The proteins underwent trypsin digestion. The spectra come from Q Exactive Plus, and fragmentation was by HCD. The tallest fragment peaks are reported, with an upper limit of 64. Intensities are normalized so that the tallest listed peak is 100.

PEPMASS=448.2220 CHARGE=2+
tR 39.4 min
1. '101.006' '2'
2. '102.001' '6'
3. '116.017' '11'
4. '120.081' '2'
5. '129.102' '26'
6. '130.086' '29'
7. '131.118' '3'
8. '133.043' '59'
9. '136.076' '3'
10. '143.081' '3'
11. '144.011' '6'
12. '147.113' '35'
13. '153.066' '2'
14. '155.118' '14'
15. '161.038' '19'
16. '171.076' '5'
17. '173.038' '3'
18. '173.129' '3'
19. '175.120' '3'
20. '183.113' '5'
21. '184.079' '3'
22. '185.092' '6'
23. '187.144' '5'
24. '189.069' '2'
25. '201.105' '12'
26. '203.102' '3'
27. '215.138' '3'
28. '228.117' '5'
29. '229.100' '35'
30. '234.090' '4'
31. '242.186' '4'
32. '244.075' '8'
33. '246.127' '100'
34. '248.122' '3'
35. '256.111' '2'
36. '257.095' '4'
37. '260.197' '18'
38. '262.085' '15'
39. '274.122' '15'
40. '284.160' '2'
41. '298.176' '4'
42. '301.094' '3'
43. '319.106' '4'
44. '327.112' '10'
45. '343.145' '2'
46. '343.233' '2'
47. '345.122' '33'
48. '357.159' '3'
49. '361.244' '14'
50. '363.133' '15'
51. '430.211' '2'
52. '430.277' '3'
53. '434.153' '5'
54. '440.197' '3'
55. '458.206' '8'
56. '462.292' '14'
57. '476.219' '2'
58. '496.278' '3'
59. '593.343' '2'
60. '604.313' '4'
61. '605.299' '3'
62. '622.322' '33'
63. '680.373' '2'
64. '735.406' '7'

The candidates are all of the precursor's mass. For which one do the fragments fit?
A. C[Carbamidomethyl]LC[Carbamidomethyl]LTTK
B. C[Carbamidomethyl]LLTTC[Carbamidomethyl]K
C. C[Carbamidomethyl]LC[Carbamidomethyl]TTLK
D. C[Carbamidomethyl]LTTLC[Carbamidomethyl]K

Answer: C

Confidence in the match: secure, 98%
Matched peaks: 129.10 [y1-H2O], 130.09 [y1-NH3], 133.04 [a1], 147.11 [y1], 185.09 [int(TT-H2O)], 187.14 [int(TL-CO)], 203.10 [int(TT)], 215.14 [int(TL)], 234.09 [int(C[Carbamidomethyl]T-CO)], 242.19 [y2-H2O], 244.08 [int(C[Carbamidomethyl]T-H2O)], 246.13 [a2], 256.11 [b2-H2O], 260.20 [y2], 262.09 [int(C[Carbamidomethyl]T)], 274.12 [b2], 343.23 [y3-H2O], 345.12 [int(C[Carbamidomethyl]TT-H2O)], 361.24 [y3], 363.13 [int(C[Carbamidomethyl]TT)], 434.15 [b3], 462.29 [y4], 476.22 [int(LC[Carbamidomethyl]TT)], 604.31 [y5-H2O], 605.30 [y5-NH3], 622.32 [y5], 735.41 [y6]